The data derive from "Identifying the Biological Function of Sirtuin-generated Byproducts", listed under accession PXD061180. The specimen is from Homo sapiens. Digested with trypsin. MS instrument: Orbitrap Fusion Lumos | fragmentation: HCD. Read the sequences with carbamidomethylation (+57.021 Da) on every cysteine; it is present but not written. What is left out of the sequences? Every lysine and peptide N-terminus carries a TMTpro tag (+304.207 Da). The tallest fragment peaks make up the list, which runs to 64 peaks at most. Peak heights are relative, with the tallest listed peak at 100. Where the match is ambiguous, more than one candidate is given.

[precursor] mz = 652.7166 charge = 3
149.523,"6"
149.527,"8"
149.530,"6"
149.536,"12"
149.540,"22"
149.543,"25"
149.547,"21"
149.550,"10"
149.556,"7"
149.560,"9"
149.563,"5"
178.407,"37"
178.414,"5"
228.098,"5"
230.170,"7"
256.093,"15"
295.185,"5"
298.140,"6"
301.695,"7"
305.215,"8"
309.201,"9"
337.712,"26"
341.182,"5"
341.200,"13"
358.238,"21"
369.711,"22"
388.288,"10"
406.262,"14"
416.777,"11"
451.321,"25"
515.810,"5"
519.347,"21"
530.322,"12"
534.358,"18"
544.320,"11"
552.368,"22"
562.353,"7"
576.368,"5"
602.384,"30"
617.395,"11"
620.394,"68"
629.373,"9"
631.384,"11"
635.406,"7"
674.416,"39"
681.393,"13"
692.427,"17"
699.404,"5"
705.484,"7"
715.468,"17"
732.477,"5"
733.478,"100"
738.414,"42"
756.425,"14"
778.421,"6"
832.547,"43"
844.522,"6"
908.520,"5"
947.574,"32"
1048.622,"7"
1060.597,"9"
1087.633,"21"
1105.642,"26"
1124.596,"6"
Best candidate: no reliable match
Observed mass: 1955.128 Da